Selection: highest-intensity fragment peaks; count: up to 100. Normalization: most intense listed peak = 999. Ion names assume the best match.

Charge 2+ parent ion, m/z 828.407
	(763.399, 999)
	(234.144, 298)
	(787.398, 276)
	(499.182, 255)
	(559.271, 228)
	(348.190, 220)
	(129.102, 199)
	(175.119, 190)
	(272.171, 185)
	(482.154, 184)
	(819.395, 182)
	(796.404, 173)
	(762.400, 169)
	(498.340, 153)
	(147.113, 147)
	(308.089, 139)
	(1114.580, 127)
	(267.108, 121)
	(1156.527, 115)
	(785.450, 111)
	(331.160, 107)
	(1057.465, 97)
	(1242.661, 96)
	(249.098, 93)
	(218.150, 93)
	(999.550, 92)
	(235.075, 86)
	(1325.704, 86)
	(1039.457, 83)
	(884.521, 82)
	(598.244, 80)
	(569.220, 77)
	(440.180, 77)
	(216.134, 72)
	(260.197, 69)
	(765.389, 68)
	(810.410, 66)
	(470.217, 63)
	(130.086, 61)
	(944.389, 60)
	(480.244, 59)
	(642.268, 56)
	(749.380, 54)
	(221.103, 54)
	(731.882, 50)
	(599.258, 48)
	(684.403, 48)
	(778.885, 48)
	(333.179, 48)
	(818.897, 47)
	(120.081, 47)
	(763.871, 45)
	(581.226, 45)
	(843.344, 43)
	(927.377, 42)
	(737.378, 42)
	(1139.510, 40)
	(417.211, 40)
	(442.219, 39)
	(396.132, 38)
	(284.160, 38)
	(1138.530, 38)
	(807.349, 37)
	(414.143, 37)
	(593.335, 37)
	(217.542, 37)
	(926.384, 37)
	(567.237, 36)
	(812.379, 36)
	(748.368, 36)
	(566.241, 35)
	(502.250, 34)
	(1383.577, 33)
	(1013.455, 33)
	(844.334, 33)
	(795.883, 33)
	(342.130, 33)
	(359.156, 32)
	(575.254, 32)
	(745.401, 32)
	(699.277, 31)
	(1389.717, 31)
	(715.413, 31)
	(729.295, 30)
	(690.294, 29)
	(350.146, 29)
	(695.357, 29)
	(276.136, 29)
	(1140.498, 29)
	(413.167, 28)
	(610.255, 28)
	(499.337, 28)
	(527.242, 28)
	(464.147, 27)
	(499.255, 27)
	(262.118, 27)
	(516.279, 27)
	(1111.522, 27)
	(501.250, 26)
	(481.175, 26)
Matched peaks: 175.119 = y1, 249.098 = b2-H2O, 267.108 = b2, 350.146 = b3-CH4SO, 396.132 = b3-H2O, 414.143 = b3, 498.340 = y4, 684.403 = y6, 695.357 = y12++, 731.882 = y13-CH4SO++, 763.871 = y13++, 785.450 = y7, 796.404 = parent-CH4SO++, 819.395 = parent-H2O++, 884.521 = y8, 999.550 = y9, 1114.580 = y10, 1242.661 = y11, 1325.704 = y12-CH4SO, 1389.717 = y12
Proposed peptides: {"EHM[Oxidation]KDDVTGEPLIR": "very strong"}
PTMs: oxidation on M3
Chemical formula: C69H114N20O25S
Explained intensity: 22%
Cleavages seen: 10 of 13
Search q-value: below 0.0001
Species: Danio rerio
Precursor neutral mass: 1654.799 Da
Stretches of unproven order: G9-E10, P11-I13

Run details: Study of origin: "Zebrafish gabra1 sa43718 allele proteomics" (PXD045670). Biological source: Danio rerio. Conditions of this sample: material: whole brain homogenate. Proteolysis was carried out with trypsin. Source instrument: Q Exactive.